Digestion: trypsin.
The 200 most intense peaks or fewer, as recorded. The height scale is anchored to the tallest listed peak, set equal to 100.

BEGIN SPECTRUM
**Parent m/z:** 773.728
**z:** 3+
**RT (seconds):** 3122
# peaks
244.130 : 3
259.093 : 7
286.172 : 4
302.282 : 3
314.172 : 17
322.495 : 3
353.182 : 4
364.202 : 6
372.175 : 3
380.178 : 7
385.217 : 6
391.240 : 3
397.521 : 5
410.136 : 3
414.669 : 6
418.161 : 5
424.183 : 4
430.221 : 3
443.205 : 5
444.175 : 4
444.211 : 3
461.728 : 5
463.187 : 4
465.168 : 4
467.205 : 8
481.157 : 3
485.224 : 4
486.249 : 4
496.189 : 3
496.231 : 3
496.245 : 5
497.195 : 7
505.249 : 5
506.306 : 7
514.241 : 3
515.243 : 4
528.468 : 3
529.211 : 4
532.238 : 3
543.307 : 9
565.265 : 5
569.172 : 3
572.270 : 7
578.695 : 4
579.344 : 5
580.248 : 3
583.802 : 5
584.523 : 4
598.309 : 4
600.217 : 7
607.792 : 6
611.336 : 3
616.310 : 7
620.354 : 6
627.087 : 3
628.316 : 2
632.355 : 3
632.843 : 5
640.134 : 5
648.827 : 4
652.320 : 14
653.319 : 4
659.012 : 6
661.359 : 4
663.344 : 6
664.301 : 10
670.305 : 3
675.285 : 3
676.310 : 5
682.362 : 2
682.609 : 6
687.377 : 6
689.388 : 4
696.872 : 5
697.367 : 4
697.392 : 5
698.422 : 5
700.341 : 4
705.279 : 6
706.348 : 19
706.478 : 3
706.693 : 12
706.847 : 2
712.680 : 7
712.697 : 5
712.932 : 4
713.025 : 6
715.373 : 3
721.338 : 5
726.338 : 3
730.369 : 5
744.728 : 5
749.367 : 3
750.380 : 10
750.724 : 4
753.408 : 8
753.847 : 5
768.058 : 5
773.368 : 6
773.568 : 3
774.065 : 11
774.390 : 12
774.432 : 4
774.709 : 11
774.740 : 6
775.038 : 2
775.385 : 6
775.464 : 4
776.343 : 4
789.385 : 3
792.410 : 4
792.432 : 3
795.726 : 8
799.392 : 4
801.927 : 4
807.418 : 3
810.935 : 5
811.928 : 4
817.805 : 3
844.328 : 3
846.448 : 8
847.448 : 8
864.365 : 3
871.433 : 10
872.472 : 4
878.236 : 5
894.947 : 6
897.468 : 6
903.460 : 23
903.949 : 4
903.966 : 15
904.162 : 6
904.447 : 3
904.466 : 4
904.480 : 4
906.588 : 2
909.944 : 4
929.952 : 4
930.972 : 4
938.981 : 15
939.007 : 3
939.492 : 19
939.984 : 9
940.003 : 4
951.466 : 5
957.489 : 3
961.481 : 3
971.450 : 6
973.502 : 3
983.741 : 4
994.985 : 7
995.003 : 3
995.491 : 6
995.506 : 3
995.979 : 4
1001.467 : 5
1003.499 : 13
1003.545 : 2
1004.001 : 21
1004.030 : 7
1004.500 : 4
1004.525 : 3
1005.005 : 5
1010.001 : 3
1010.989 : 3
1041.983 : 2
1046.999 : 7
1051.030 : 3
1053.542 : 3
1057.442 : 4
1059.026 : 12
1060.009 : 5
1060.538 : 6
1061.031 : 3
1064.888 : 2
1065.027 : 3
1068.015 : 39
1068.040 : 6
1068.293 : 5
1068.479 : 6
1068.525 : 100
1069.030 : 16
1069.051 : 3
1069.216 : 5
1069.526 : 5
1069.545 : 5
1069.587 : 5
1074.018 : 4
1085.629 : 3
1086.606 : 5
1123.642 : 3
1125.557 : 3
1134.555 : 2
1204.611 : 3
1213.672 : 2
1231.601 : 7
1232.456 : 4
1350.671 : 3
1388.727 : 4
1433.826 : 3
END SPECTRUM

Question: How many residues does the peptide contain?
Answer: 19 residues long.

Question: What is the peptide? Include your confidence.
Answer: ALEEANADLEVKIRDWYQR (0.99)

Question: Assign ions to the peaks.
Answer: 286.172 = a3+, 314.172 = b3+, 496.245 = b5-H2O+, 514.241 = b5+, 632.355 = y9++, 652.320 = y4+, 653.319 = y4+ isotope, 696.872 = y10++, 697.367 = y10++ isotope, 753.408 = y11++, 768.058 = p-NH3+++, 801.927 = y12-H2O++, 810.935 = y12++, 846.448 = y13++, 894.947 = y14-NH3++, 903.460 = y14++, 903.966 = y14++ isotope, 904.466 = y14++ 2nd isotope, 938.981 = y15++, 994.985 = y16-NH3++, 995.491 = y16-NH3++ isotope, 1003.499 = y16++, 1004.001 = y16++ isotope, 1004.500 = y16++ 2nd isotope, 1005.005 = y16++ 3rd isotope, 1059.026 = y17-H2O++, 1068.040 = y17++

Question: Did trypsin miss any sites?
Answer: The count is 2, after K12 and R14.

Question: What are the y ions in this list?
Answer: y4, y9, y10, y11, y12, y13, y14, y15, y16 and y17.

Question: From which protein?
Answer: Keratin, type I cytoskeletal 14 (KRT14, P02533), residues 135 to 153; number of other genes with the same peptide: 1.

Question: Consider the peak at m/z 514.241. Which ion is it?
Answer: m/z 514.241 = b5+; the first 5 residues (ALEEA), charge 1+.